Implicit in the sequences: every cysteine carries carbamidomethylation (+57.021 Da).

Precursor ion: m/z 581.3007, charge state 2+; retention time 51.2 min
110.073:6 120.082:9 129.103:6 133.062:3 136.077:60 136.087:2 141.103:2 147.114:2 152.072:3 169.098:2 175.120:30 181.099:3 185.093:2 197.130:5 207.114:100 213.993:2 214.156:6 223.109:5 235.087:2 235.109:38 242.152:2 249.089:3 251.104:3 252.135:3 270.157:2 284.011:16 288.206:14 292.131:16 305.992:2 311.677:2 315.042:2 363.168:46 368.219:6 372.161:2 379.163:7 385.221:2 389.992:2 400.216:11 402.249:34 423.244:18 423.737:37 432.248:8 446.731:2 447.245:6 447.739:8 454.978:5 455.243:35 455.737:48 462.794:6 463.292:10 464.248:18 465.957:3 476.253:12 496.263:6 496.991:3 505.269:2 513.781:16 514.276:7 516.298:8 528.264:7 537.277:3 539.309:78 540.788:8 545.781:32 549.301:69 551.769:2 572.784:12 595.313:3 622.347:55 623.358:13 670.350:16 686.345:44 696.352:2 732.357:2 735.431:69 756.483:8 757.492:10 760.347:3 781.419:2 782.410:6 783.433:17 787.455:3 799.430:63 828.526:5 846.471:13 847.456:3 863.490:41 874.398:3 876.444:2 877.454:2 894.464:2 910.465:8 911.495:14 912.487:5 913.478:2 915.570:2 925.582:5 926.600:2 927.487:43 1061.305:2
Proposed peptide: AYQLM(ox)HNIR 0.99
Modifications: oxidation on M5
Chemical formula: C50H80N16O14S
Matched intensity: 72%
Source protein: Alkaline phosphatase, tissue-nonspecific isozyme (ALPL, P05186)
Protein positions: 205-213
Observed mass: 1160.587 Da
Stretches of unproven order: none
Fragment assignments:
175.120 y1 +R
288.206 y2 +I
402.249 y3 +N
539.309 y4 +H
270.157 y4(2+)
686.345 y5 +M(ox)
799.430 y6 +L
400.216 y6(2+)
927.487 y7 +Q
464.248 y7(2+)
545.781 y8(2+) +Y
235.109 b2 +AY
363.168 b3 +Q
476.253 b4 +L
760.347 b6 +M(ox)H
874.398 b7 +N
385.221 y3-NH3
622.347 y5-CH4SO
735.431 y6-CH4SO
782.410 y6-NH3
368.219 y6-CH4SO(2+)
863.490 y7-CH4SO
910.465 y7-NH3
432.248 y7-CH4SO(2+)
455.737 y7-NH3(2+)
513.781 y8-CH4SO(2+)
696.352 b6-CH4SO
372.161 b6-NH3(2+)
207.114 a2
732.357 a6
549.301 parent-CH4SO(2+)
572.784 parent-NH3(2+)
214.156 QL-CO internal
242.152 QL internal
292.131 YQ internal
110.073 imm H
136.077 imm Y

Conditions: Material from Homo sapiens was analysed. Note that fragmentation was by HCD.